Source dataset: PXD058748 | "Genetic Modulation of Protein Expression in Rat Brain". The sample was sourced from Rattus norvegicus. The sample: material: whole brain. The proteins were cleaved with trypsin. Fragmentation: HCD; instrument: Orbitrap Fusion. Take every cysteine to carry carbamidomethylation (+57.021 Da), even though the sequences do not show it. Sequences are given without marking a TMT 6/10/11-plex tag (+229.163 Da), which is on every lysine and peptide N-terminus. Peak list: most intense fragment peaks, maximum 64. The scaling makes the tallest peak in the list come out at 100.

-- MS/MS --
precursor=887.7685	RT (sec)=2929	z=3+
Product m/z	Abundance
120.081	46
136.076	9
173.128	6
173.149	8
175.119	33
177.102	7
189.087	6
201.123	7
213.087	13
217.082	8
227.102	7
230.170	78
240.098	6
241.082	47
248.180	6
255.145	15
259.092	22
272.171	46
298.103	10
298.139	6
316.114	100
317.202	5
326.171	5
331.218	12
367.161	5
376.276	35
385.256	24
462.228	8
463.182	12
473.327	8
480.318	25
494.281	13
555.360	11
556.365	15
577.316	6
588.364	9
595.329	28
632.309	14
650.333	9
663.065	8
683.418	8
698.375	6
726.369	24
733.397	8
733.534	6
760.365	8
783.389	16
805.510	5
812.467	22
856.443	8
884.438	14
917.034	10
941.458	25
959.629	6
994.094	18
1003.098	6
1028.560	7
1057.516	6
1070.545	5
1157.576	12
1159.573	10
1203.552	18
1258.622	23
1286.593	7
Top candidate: TYTMGTGFDTVTSEEEQGIIPR (confidence 0.99)
Modified residues: only the fixed ones
Chemical formula: C112[13C]4H182N27[15N]O41S
Explained intensity: 59%
Protein: Kinesin-like protein KIF21B (Kif21b, F1M5N7)
Residues: 94-115
Observed mass: 2660.284 Da
Residues the ladder does not order: F8-D9, T10-V11, G18-I19
Peak labels: y1 (175.119), y2 (272.171), y3 (385.256), y5 (555.360), y6 (683.418), y7 (812.467), y9 (1070.545), y10 (1157.576), y11 (1258.622), b1 (331.218), b2 (494.281), b3 (595.329), b4 (726.369), b5 (783.389), b6 (884.438), b7 (941.458), b9 (1203.552), y2-NH3 (255.145), b3-H2O (577.316), b10-H2O (1286.593), a4 (698.375), a6 (856.443), int(TV-CO) (173.128), int(TS) (189.087), int(TV) (201.123), int(DT) (217.082), int(EE-H2O) (241.082), int(EE) (259.092), imm F (120.081), imm Y (136.076), tag ion (230.170)